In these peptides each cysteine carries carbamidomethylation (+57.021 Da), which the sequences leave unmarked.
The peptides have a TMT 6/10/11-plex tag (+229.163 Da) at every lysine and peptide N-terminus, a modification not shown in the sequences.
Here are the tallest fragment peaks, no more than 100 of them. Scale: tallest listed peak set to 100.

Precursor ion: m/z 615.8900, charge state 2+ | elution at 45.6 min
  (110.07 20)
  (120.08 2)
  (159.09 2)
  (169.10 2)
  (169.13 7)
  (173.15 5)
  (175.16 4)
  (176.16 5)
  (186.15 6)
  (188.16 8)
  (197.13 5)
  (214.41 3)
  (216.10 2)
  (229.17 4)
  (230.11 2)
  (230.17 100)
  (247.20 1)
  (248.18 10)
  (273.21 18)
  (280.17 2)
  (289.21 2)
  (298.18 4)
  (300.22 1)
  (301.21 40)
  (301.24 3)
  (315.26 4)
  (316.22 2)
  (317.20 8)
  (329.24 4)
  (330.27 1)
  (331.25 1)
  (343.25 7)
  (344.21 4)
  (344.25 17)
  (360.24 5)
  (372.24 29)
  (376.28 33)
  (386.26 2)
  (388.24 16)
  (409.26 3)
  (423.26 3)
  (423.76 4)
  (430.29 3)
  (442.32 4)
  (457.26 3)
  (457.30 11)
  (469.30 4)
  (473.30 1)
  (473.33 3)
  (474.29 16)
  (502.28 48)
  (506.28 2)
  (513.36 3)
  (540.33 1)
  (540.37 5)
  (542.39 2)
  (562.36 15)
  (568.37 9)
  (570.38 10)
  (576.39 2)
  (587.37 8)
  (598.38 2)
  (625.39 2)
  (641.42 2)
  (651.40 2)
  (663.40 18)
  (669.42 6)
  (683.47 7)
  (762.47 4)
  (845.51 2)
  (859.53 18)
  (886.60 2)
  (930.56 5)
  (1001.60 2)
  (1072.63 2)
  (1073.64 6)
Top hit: AAPVTWK
Match confidence: fairly confident, 90%
PTMs: only the fixed ones | Formula: C53[13C]8H97N11[15N]2O13 | Calculated monoisotopic mass: 1229.7538 Da | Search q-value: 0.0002 | Source protein: Obscurin (Obscn, A2AAJ9) | Stretches of unproven order: none
Peak assignments:
* 230.17 = whole tag
* 301.21 = b1
* 376.28 = y1
* 372.24 = b2
* 273.21 = a1
* 859.53 = y5
* 663.40 = y3
* 344.25 = a2
* 562.36 = y2
* 568.37 = b4
* 669.42 = b5
* 540.37 = a4
* 930.56 = y6
* 762.47 = y4
* 298.18 = int(PVT)
* 469.30 = b3
* 159.09 = immonium W
* 280.17 = int(PVT-H2O)
* 651.40 = b5-H2O
* 641.42 = a5

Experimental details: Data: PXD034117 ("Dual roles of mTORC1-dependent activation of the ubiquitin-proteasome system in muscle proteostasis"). Species sampled: Mus musculus. Recorded for this sample: material: skeletal muscle. Protein digestion was performed with trypsin. Measurements were performed with Q Exactive HF as the instrument.